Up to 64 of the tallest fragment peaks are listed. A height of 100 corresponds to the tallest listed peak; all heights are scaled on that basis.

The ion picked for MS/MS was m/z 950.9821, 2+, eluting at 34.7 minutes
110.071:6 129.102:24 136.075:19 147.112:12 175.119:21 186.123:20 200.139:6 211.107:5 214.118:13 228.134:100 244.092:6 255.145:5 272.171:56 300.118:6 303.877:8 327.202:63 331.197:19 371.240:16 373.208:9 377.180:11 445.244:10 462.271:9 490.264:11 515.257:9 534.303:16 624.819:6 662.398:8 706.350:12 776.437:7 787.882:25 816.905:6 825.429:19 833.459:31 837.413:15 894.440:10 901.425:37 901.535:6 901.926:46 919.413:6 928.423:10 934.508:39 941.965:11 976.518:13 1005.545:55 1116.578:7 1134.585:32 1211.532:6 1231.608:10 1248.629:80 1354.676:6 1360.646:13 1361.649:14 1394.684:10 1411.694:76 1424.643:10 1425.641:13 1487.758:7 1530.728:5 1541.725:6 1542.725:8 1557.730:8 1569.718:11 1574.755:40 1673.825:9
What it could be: {"INVYYNEATGNKYVPR": "very high"}
Molecular formula: C86H129N23O26
Calculated monoisotopic mass: 1899.9479 Da
Mass error: +0.9 ppm
Bonds covered: 15 of 15
Protein: Tubulin beta-2B chain (TUBB2B, Q9BVA1)
Position in protein: 47-62
Neutral mass: 1899.950 Da
Ions assigned:
mz,ion
175.119,y1
272.171,y2
371.240,y3
534.303,y4
662.398,y5
776.437,y6
833.459,y7
934.508,y8
1005.545,y9
1134.585,y10
1248.629,y11
624.819,y11^2
1411.694,y12
706.350,y12^2
1574.755,y13
787.882,y13^2
1673.825,y14
837.413,y14^2
894.440,y15^2
228.134,b2
327.202,b3
490.264,b4
1530.728,b13
255.145,y2-17
1116.578,y10-18
1231.608,y11-17
1557.730,y13-17
211.107,b2-17
200.139,a2
462.271,a4
941.965,prec-18^2
186.123,internal NV-28
214.118,internal NV
244.092,internal NE
377.180,internal NVY
136.075,Imm-Y

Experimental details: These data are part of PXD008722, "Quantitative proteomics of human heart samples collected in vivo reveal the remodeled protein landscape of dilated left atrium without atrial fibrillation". The origin of the sample is Homo sapiens. The sample: material: right atrium biopsy; clinical group: mitral valve regurgitation; fraction: 12. Proteins were subjected to digestion with trypsin. Acquired on Q Exactive with HCD.